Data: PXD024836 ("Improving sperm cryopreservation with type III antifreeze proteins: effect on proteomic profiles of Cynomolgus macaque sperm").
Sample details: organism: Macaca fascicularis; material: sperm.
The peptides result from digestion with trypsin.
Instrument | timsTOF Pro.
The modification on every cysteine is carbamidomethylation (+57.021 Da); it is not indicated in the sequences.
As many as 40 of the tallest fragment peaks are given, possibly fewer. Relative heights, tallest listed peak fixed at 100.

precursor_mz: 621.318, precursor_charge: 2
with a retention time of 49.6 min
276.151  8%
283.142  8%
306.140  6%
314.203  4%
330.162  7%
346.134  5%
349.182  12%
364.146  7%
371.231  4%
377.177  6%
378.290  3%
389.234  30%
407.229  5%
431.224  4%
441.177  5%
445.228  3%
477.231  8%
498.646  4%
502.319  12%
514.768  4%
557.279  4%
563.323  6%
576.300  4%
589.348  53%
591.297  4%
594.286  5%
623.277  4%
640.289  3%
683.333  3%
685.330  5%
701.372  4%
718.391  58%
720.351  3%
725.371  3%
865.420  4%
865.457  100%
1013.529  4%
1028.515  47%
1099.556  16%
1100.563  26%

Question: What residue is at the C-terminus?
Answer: K, lysine.

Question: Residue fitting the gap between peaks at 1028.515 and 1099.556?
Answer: A gap of 71.041 fits alanine (A), residue mass 71.037.

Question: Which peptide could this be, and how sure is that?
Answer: AAAYFESLLEK
Confidence: very high, 99%
Runners-up: none in contention

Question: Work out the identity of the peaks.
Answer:
y2: 276.151
y3: 389.234
y4: 502.319
y5: 589.348
y6: 718.391
y7: 865.457
y8: 1028.515
y8 2+: 514.768
y9: 1099.556
b4: 377.177
y6-NH3: 701.372
a4: 349.182
internal AAY: 306.140
internal SLL: 314.203
internal ESL: 330.162
internal FES-H2O: 346.134
internal FES: 364.146
internal FESL: 477.231